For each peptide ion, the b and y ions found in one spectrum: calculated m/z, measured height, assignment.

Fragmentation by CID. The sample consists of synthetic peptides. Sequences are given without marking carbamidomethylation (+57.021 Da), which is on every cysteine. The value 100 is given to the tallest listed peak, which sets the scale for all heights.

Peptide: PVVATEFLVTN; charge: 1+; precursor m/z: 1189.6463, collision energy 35
[367.234, 1] (b4)
[468.282, 2] (b5)
[593.329, 1] (y5)
[597.324, 5] (b6)
[722.372, 1] (y6)
[744.393, 18] (b7)
[823.420, 1] (y7)
[857.477, 52] (b8)
[894.457, 1] (y8)
[956.545, 100] (b9)
[993.525, 1] (y9)
[1057.593, 40] (b10)
[1092.594, 1] (y10)

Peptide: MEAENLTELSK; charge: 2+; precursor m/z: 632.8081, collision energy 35
[234.145, 1] (y2)
[261.090, 1] (b2)
[289.163, 1] (y5^2)
[332.127, 2] (b3)
[347.229, 4] (y3)
[461.170, 77] (b4)
[467.248, 2] (y8^2)
[476.271, 4] (y4)
[567.288, 9] (y10^2)
[575.213, 28] (b5)
[688.297, 3] (b6)
[690.403, 30] (y6)
[789.345, 4] (b7)
[804.446, 100] (y7)
[918.387, 24] (b8)
[933.489, 1] (y8)
[1004.526, 1] (y9)
[1031.471, 2] (b9)
[1118.503, 6] (b10)

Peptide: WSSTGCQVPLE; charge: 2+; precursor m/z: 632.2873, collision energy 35
[261.145, 4] (y2)
[274.119, 1] (b2)
[358.197, 79] (y3)
[361.151, 1] (b3)
[457.266, 19] (y4)
[462.198, 1] (b4)
[519.220, 3] (b5)
[585.324, 7] (y5)
[679.250, 5] (b6)
[745.355, 3] (y6)
[802.376, 3] (y7)
[807.309, 15] (b7)
[903.424, 2] (y8)
[906.377, 100] (b8)
[990.456, 1] (y9)
[1003.430, 2] (b9)
[1077.488, 1] (y10)
[1116.514, 13] (b10)

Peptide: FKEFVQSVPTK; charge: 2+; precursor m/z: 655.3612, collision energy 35
[248.160, 4] (y2)
[266.160, 1] (y5^2)
[276.171, 25] (b2)
[330.190, 1] (y6^2)
[345.213, 60] (y3)
[379.724, 1] (y7^2)
[390.208, 1] (b6^2)
[405.213, 24] (b3)
[444.282, 11] (y4)
[453.258, 1] (y8^2)
[483.258, 1] (b8^2)
[531.314, 20] (y5)
[552.282, 9] (b4)
[581.827, 22] (y10^2)
[582.308, 22] (b10^2)
[651.350, 1] (b5)
[659.372, 1] (y6)
[758.441, 28] (y7)
[779.409, 11] (b6)
[866.441, 8] (b7)
[905.509, 49] (y8)
[965.509, 60] (b8)
[1034.552, 100] (y9)
[1062.562, 1] (b9)
[1162.647, 1] (y10)
[1163.609, 4] (b10)

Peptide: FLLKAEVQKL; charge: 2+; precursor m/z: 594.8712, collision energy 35
[260.197, 20] (y2)
[261.160, 30] (b2)
[287.192, 1] (b5^2)
[344.205, 1] (y6^2)
[374.244, 8] (b3)
[388.255, 9] (y3)
[401.247, 2] (b7^2)
[408.253, 6] (y7^2)
[464.795, 42] (y8^2)
[465.276, 42] (b8^2)
[487.324, 15] (y4)
[502.339, 13] (b4)
[521.337, 14] (y9^2)
[529.324, 100] (b9^2)
[573.376, 14] (b5)
[616.366, 8] (y5)
[687.404, 34] (y6)
[702.419, 19] (b6)
[801.487, 26] (b7)
[815.499, 26] (y7)
[928.583, 31] (y8)
[929.545, 73] (b8)
[1041.667, 1] (y9)
[1057.641, 6] (b9)

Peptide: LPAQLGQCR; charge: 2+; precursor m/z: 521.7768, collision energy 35
[175.119, 2] (y1)
[211.144, 4] (b2)
[260.618, 1] (y4^2)
[282.181, 3] (b3)
[317.160, 1] (y5^2)
[335.150, 5] (y2)
[381.190, 2] (y6^2)
[410.240, 15] (b4)
[416.708, 4] (y7^2)
[463.208, 4] (y3)
[465.235, 100] (y8^2)
[580.345, 1] (b6)
[633.314, 28] (y5)
[708.404, 2] (b7)
[761.372, 16] (y6)
[832.409, 25] (y7)
[868.435, 1] (b8)
[929.462, 4] (y8)